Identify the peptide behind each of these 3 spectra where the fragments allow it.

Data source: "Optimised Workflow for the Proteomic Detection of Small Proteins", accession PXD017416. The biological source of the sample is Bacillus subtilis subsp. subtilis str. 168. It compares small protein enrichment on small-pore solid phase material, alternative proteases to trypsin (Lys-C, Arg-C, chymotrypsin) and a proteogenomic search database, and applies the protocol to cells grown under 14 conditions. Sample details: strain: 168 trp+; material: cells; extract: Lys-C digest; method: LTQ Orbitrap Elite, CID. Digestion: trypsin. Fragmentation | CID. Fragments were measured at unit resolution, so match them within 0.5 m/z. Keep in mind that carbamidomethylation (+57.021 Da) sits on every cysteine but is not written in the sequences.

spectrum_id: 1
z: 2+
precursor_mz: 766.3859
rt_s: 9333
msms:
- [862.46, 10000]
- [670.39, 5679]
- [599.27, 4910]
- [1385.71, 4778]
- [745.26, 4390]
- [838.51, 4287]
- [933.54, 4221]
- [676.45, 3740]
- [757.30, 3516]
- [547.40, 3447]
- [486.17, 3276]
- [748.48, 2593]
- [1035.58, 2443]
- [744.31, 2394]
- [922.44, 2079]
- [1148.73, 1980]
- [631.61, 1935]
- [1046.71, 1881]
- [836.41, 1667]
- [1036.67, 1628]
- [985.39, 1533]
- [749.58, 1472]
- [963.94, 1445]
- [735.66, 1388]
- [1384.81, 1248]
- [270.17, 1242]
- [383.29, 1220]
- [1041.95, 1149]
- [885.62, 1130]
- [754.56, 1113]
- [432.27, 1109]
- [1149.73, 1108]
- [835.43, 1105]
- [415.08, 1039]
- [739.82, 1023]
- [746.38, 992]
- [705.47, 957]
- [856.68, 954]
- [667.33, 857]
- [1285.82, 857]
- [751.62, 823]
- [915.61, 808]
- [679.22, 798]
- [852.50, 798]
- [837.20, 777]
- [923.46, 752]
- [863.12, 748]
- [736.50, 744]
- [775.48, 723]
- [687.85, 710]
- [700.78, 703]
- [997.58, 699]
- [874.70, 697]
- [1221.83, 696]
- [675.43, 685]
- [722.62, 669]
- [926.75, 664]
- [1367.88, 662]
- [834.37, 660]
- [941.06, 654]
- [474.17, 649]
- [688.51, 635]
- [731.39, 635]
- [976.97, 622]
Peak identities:
ion	m/z
y7	862.46
b6	670.39
b5	599.27
b12	1385.71
b8-H2O	838.51
y8	933.54
y5	676.45
y4	547.40
b4	486.17
y9	1046.71
b9	985.39
y3	432.27
b3	415.08
b8	856.68
y6	775.48
b12-H2O	1367.88
y12++	688.51
Sequence: (carb)-LEEALASVEDWVK (strong, 90%)
Share of listed intensity explained: 48%

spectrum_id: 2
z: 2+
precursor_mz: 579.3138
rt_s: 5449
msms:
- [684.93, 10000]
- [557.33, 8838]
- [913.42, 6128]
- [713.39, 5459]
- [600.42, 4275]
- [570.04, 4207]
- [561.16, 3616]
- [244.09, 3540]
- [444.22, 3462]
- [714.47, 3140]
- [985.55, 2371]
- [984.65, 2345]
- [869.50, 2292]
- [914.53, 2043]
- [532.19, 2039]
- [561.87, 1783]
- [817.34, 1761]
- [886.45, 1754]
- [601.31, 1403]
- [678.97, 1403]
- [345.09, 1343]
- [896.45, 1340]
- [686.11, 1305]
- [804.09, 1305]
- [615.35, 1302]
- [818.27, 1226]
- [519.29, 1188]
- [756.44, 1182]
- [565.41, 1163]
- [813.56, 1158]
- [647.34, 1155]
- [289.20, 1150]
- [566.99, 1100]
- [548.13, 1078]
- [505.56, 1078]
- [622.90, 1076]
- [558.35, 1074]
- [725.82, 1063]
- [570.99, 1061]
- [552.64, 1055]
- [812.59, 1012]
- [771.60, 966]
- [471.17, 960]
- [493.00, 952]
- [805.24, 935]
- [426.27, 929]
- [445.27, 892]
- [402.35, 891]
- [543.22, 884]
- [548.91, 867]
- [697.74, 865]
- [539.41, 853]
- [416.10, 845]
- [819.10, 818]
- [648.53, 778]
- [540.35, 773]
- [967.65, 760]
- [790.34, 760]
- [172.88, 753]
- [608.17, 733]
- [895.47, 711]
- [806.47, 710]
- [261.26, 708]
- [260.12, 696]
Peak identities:
ion	m/z
prec-H2O++	570.04
a2	244.09
b4	444.22
y7	714.47
y10	985.55
b8 or y9-NH3	869.50
y9	886.45
y6	615.35
b7	756.44
y3	289.20
y8	771.60
b4 isotope	445.27
y4	402.35
b5	543.22
a4	416.10
y10-H2O	967.65
Sequence: (carb)-EVDGVNVLAAK (moderate, 80%)

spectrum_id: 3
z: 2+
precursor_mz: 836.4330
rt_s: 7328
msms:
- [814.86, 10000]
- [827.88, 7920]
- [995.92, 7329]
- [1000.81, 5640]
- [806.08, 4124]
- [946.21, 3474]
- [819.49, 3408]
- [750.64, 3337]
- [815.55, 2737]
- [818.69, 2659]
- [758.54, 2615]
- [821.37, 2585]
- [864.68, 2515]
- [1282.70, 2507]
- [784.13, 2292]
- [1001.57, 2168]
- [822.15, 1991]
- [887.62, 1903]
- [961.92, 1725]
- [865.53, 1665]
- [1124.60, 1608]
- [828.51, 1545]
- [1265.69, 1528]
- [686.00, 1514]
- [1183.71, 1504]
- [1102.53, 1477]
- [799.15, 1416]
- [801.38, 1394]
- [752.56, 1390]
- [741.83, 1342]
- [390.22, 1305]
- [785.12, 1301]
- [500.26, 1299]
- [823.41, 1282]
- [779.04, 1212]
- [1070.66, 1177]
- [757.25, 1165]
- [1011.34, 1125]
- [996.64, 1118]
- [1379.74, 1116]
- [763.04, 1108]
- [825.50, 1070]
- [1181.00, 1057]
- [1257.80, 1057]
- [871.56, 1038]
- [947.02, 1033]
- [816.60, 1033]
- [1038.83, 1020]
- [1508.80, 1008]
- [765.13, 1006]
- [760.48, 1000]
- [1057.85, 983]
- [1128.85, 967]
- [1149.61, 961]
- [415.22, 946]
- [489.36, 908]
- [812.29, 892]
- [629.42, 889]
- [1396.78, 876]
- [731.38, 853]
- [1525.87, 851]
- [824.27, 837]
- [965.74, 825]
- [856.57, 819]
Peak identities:
ion	m/z
prec-H2O++	827.88
y8	1000.81
y12++	750.64
y6	758.54
b10	1282.70
y7	887.62
b10-NH3	1265.69
y11++	686.00
b9	1183.71
y3	390.22
b8	1070.66
b11-NH3	1379.74
y10	1257.80
b12-NH3	1508.80
y9	1128.85
b3	415.22
y4	489.36
y10++	629.42
b11	1396.78
b12	1525.87
Sequence: (carb)-EELEQIERIVNEK (strong, 85%)
Share of listed intensity explained: 32%